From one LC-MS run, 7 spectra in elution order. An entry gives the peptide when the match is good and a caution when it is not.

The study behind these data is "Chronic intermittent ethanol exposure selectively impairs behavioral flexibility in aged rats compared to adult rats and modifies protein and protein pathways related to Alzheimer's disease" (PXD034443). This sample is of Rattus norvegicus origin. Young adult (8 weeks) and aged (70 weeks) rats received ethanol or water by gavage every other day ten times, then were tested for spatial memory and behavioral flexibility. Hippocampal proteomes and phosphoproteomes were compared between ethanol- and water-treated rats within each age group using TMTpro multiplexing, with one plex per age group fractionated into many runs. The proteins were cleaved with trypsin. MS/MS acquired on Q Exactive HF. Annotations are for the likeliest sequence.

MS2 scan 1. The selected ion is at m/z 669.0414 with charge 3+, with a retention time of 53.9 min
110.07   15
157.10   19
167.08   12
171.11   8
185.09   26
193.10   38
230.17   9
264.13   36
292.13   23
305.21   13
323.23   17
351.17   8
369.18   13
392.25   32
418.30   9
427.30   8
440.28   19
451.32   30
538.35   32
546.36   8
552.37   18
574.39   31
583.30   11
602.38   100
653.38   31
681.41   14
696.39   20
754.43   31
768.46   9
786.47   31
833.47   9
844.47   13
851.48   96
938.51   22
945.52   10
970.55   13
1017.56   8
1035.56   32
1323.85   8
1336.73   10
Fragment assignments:
451.32 y1
538.35 y2
653.38 y3
754.43 y4
851.48 y5
938.51 y6
1035.56 y7
392.25 b1
602.38 b3
786.47 b5
970.55 b7
833.47 y5-H2O
1017.56 y7-H2O
768.46 b5-H2O
574.39 a3
157.10 PS-CO internal
167.08 PS-H2O internal
185.09 PS internal
369.18 PSPS internal
305.21 whole tag
Leading candidate: (tmtpro)-SPIPSPSPSPTDSK(tmtpro)
How sure: almost certain, 99%
Lower-ranked matches: -
From protein: Protein kinase C gamma type (Prkcg, P63319)
Protein's organism: Rattus norvegicus
Termini: one end was not made by the enzyme
Residues whose order the peaks leave open: P2-I3, P4-S5, P6-S7

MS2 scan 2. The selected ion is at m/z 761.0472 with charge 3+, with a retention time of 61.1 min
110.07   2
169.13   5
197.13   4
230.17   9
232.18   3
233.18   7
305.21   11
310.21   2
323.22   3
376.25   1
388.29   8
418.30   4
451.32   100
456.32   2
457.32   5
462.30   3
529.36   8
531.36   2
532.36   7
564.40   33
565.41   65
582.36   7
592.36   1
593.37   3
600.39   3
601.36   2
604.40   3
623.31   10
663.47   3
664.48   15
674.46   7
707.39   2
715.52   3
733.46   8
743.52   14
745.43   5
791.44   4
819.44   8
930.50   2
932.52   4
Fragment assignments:
451.32 y1
582.36 y2
745.43 y3
930.50 y5
376.25 b1
623.31 b3
819.44 b5
932.52 b6
791.44 a5
310.21 PVL internal
305.21 whole tag
Leading candidate: (tmtpro)-ASC(cam)PVLC(cam)SGN(deam)GQYMK(tmtpro)
How sure: highly likely, 95%
Lower-ranked matches: -
Residues whose order the peaks leave open: S2-C3, P4-V5, C7-N10, G11-Q12

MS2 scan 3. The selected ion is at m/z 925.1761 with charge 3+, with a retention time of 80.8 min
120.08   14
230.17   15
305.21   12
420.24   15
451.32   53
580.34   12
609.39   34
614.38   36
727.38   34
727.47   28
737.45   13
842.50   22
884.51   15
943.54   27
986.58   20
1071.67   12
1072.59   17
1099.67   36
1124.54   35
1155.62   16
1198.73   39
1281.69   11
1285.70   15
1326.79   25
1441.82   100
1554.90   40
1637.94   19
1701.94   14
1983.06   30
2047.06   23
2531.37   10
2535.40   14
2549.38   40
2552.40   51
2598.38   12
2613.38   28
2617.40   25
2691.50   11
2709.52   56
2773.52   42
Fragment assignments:
451.32 y1
943.54 y5
1441.82 y9
1554.90 y10
2773.52 prec
305.21 whole tag
Leading candidate: (tmtpro)-EMSEGPRQLQLTRDILEK(tmtpro) + a sodium ion in place of a proton (+21.982 Da) (site open)
How sure: about even, 40%
Lower-ranked matches: something else [about even, 60%]

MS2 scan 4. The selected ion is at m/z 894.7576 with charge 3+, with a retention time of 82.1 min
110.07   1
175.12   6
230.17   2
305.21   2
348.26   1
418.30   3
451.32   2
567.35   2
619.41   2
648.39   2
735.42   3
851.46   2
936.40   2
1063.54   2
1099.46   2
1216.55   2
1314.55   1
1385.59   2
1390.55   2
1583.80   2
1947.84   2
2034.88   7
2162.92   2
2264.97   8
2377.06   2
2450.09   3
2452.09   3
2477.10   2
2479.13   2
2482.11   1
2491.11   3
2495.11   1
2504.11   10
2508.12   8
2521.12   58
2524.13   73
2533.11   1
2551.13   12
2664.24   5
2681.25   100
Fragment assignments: no ion series assigned
Leading candidate: unidentified

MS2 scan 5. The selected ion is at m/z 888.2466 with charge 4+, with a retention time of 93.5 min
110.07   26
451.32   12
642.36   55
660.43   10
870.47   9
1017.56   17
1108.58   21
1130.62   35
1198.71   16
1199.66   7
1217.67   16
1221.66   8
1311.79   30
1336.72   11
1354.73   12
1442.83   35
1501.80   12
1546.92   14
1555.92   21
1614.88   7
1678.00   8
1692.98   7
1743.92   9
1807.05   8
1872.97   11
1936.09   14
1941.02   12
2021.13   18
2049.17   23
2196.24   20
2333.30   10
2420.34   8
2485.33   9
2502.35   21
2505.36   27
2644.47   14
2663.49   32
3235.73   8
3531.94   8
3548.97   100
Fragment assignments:
451.32 y1
1678.00 y9
1807.05 y10
1936.09 y11
2049.17 y12
2196.24 y13
2333.30 y14
2420.34 y15
660.43 b3
1017.56 b6
1217.67 b8
1354.73 b9
1501.80 b10
1614.88 b11
1743.92 b12
1872.97 b13
1546.92 y8-H2O
2644.47 y17-H2O
1199.66 b8-H2O
1336.72 b9-H2O
110.07 H immonium
Leading candidate: (tmtpro)-ELINNELSHFLEEIK(tmtpro)EQEVVD(-h2o)K(tmtpro)
How sure: less likely, 15%
Lower-ranked matches: (tmtpro)-ELINNELSHFLEEIK(tmtpro)E(-h2o)QEVVDK(tmtpro) [less likely, 10%]; (tmtpro)-ELINNELSHFLEEIK(tmtpro)EQE(-h2o)VVDK(tmtpro) [less likely, 10%]; something else [more likely than not, 65%]
These differ only in where the modification sits.

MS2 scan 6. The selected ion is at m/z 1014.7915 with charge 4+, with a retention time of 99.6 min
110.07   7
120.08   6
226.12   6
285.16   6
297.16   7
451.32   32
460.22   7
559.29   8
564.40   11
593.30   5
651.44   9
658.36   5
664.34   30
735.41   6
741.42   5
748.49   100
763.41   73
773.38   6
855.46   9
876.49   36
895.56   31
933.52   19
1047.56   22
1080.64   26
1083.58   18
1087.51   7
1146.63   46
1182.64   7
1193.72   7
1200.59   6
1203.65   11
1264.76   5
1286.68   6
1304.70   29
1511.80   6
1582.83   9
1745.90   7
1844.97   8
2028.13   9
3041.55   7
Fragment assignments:
451.32 y1
564.40 y2
651.44 y3
748.49 y4
895.56 y5
1080.64 y7
1193.72 y8
1264.76 y9
593.30 b3
664.34 b4
763.41 b5
876.49 b6
933.52 b7
1047.56 b8
1146.63 b9
1203.65 b10
1304.70 b11
1286.68 b11-H2O
1511.80 b14-H2O
1582.83 b15-H2O
1745.90 b16-H2O
1844.97 b17-H2O
735.41 a5
226.12 PGA internal
285.16 LGN internal
297.16 PGAA internal
460.22 QFPS internal
559.29 PGAAYV internal
120.08 F immonium
Leading candidate: (tmtpro)-GAC(cam)AVLGNVGTPGAAYVVDGQEISAEALGQFPSIK(tmtpro) with an M+1 precursor
How sure: almost certain, 99%
Lower-ranked matches: -
From protein: Golgin A3 (Golga3, D3ZLD5)
Protein's organism: Rattus norvegicus
Residues whose order the peaks leave open: G1-C3, P12-E26, G29-Q30

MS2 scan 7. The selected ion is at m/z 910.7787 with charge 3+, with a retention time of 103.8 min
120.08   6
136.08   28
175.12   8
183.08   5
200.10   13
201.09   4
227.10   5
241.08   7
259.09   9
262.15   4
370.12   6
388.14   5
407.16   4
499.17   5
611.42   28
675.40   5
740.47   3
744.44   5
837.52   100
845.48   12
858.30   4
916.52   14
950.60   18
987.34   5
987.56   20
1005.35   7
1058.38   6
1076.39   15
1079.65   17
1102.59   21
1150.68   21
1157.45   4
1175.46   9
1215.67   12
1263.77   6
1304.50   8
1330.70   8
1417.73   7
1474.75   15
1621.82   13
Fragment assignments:
175.12 y1
611.42 y5
740.47 y6
837.52 y7
950.60 y8
1079.65 y9
1150.68 y10
1263.77 y11
259.09 b2
388.14 b3
1005.35 b8
1076.39 b9
1175.46 b10
1304.50 b11
241.08 b2-H2O
370.12 b3-H2O
499.17 b4-H2O
858.30 b7-H2O
987.34 b8-H2O
1058.38 b9-H2O
1157.45 b10-H2O
183.08 EA-H2O internal
201.09 EA internal
227.10 PE internal
136.08 Y immonium
Leading candidate: EEEEEETEAVEYLAELPEPLLLR
How sure: almost certain, 99%
Lower-ranked matches: -
From protein: F-box protein 2 (Fbxo2, A0A8I6A9Y7)
Protein's organism: Rattus norvegicus
Residues whose order the peaks leave open: E4-E8, P19-L22